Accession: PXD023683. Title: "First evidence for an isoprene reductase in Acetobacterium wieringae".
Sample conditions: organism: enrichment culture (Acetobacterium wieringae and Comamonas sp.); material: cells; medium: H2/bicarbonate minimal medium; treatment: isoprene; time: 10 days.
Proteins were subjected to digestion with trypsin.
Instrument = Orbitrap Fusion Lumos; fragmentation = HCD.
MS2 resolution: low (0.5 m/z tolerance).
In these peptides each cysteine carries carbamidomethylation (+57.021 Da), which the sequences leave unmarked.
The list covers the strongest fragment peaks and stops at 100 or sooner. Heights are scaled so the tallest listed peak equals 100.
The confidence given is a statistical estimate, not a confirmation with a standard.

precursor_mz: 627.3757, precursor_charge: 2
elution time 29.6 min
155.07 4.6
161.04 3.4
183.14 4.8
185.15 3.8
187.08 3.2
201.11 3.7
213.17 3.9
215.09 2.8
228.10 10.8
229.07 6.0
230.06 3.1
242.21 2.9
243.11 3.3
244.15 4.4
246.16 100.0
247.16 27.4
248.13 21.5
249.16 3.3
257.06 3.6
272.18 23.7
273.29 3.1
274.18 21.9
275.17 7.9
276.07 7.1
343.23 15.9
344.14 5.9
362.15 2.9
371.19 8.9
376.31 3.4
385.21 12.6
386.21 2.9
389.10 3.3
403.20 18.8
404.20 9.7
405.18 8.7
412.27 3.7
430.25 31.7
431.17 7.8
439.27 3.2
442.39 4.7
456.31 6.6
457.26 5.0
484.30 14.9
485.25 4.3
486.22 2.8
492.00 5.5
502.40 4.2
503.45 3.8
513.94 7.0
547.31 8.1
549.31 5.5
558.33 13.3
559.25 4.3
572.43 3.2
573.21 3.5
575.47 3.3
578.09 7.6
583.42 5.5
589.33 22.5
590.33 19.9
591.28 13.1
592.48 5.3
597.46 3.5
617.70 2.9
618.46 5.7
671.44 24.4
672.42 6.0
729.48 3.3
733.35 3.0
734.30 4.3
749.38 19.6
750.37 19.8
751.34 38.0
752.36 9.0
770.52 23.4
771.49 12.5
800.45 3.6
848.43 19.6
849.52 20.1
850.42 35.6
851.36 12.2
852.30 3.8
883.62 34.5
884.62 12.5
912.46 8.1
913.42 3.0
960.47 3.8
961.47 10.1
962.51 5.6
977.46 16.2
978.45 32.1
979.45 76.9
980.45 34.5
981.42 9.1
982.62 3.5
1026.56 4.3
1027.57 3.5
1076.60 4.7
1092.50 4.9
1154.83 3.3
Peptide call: VGDVLVIKPGEK [0.99]
Theoretical neutral mass: 1252.7391 Da
Mass error: -1.8 ppm
Explained intensity: 26%
Residues whose order the peaks leave open: V1-G2, P9-G10, E11-K12
Assigned peaks: 244.15 is a3, 272.18 is b3, 343.23 is a4, 371.19 is b4, 412.27 is y4-H2O, 430.25 is y4, 431.17 is y4 isotope, 456.31 is a5, 484.30 is b5, 485.25 is b5 isotope, 549.31 is y10++, 558.33 is y5, 559.25 is y5 isotope, 583.42 is b6, 671.44 is y6, 672.42 is y6 isotope, 770.52 is y7, 771.49 is y7 isotope, 883.62 is y8, 884.62 is y8 isotope, 978.45 is b10